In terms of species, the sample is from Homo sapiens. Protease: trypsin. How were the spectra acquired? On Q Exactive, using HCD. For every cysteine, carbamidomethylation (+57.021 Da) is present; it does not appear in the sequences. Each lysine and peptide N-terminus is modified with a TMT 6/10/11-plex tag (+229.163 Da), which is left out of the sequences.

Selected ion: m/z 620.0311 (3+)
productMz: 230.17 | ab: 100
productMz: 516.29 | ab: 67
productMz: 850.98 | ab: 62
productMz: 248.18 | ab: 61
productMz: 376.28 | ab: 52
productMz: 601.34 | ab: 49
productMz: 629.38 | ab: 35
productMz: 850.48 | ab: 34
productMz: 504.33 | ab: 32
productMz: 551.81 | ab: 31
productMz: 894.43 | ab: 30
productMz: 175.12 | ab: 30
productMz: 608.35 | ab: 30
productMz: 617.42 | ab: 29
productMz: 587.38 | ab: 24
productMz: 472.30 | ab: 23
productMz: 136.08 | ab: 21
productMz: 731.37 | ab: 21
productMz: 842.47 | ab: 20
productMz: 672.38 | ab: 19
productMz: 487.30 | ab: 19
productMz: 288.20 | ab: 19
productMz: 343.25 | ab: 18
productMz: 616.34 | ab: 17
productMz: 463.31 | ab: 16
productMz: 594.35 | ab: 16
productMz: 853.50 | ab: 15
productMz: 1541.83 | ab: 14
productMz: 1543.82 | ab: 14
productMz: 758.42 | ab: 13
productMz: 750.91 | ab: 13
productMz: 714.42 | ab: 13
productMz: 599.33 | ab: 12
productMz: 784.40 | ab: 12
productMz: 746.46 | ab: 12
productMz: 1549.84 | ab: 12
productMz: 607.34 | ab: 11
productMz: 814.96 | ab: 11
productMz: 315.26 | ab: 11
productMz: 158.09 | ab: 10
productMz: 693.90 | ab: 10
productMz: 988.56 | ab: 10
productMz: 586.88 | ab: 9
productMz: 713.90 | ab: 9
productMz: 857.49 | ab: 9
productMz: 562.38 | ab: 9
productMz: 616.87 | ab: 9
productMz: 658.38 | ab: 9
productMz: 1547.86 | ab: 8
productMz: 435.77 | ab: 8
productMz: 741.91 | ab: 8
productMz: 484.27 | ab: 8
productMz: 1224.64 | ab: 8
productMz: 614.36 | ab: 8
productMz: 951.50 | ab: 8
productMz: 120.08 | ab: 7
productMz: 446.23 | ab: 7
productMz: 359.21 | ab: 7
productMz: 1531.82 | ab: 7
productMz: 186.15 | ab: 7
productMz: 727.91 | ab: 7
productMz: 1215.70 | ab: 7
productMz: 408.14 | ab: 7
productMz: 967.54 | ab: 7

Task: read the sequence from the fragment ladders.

A precursor at m/z 620.0311 with charge 3+ means a neutral mass of 1857.071 Da.

Reading the y ions from the C-terminus, with water plus a proton (19.018) as the start:
y1 376.28: +357.26 = K(+229.16)
y2 504.33: +128.05 = Q
y3 617.42: +113.09 = L/I
y4 746.46: +129.04 = E
y6 988.56: +242.10 = possibly N + Q (order not shown)
Gap between the last y ion and the whole peptide (MH+): 869.52 = a gap (residues unknown)

Beginning at a proton (1.007), read the b ions from the N-terminus:
b1 343.25: +342.24 = L/I with the terminal +229.16
b2 472.30: +129.05 = E
b3 601.34: +129.04 = E
b4 714.42: +113.08 = L/I

Between the cleavages of b 714.42 and y 988.56, by the precursor mass: 156.11 = R

From these steps alone: LEELR[gap 242.10]ELQK. Leu and Ile weigh the same, so both are written L.

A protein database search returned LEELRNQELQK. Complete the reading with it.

- NQ: calculated 242.102, observed 242.10
Peptide mass: 1857.073 Da (calculated).

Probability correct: 0.99
Identified fragments: 230.17 = intact tag, 315.26 = a(1), 343.25 = b(1), 376.28 = y(1), 435.77 = b(5)^2, 472.30 = b(2), 484.27 = b(6)-NH3^2, 487.30 = y(2)-NH3, 504.33 = y(2), 601.34 = b(3), 614.36 = p-NH3^3, 617.42 = y(3), 629.38 = y(8)^2, 693.90 = y(9)^2, 714.42 = b(4), 741.91 = b(10)^2, 746.46 = y(4), 758.42 = y(10)^2, 853.50 = b(5)-NH3, 857.49 = y(5)-NH3, 967.54 = b(6)-NH3, 988.56 = y(6), 1224.64 = b(8)-NH3